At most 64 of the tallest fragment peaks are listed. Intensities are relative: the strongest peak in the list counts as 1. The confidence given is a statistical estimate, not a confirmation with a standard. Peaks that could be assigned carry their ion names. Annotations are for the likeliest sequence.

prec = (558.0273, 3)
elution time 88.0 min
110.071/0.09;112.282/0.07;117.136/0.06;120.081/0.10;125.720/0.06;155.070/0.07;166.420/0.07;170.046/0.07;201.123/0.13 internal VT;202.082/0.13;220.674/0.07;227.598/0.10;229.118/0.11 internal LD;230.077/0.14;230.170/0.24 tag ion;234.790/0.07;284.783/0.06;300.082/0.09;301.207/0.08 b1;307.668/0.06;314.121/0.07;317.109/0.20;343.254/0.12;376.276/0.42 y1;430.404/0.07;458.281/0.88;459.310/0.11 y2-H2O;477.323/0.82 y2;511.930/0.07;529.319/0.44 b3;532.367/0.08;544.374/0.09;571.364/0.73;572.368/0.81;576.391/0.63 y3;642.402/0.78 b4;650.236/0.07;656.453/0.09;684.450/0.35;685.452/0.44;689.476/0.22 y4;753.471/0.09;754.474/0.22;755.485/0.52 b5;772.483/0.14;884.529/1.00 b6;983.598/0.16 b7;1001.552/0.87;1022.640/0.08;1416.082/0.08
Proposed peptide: [TMT6plex]-ALDLIEVLVTK[TMT6plex]
Probability correct: 0.99
Modified residues: a TMT 6/10/11-plex tag on the N-terminus and a TMT 6/10/11-plex tag on K11; Chemical formula: C72[13C]8H140N14[15N]2O21; Calculated mass: 1671.0588 Da; Mass error: +0.8 ppm; Cleavages seen: 9 of 10; Protein: Myb-binding protein 1A (Mybbp1a, Q7TPV4); Protein positions: 827-837; Taxon: Mus musculus; Order taken from the database: L2-D3

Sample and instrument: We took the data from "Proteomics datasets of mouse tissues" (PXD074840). Sample origin: Mus musculus. Sample conditions: strain: C57BL/6N; sex: male and female mixed in TMT set. Digested with trypsin. For these measurements the instrument was Orbitrap Exploris 240 and fragmentation was done by HCD.